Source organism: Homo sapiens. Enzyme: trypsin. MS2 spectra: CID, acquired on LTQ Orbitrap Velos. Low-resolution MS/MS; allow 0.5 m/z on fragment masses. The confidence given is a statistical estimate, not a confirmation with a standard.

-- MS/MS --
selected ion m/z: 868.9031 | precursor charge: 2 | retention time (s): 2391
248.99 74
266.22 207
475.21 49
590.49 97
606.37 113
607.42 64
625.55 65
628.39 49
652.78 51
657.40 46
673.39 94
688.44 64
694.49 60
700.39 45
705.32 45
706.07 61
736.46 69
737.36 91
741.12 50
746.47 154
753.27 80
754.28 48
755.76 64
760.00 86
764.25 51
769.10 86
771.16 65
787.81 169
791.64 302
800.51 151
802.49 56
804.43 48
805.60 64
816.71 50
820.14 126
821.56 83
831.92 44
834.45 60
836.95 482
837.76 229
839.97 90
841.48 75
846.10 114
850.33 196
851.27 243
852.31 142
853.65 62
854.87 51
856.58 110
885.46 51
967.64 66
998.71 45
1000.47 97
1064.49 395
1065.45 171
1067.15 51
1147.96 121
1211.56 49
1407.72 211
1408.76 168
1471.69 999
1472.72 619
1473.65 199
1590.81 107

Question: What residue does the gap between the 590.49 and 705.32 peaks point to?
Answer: The match is aspartate (D): gap 114.83, residue mass 115.03.

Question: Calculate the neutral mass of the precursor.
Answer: It is 1735.792 Da, since (m/z − 1.00728) × 2 gives that value.

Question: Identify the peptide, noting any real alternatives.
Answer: HQPYFPDM[+15.9949]DSSAVVK
Confidence: secure

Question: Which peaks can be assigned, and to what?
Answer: 248.99 = b2-NH3, 266.22 = b2, 475.21 = y9-H2O^2, 590.49 = y6, 606.37 = y11^2, 673.39 = b5, 705.32 = y7, 736.46 = y13^2, 746.47 = b13^2, 753.27 = b6-NH3, 754.28 = b6-NH3+i, 791.64 = y14-H2O^2, 800.51 = y14^2, 834.45 = y8-H2O, 885.46 = b7, 967.64 = y9, 1064.49 = y10, 1065.45 = y10+i, 1211.56 = y11, 1471.69 = y13, 1472.72 = y13+i, 1590.81 = b14

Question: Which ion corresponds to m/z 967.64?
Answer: The peak at m/z 967.64 is assigned to y9, which represents the last 9 residues (DMDSSAVVK), charge 1+.

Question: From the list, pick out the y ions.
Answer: y6, y7, y9, y10, y11, y13 and y14.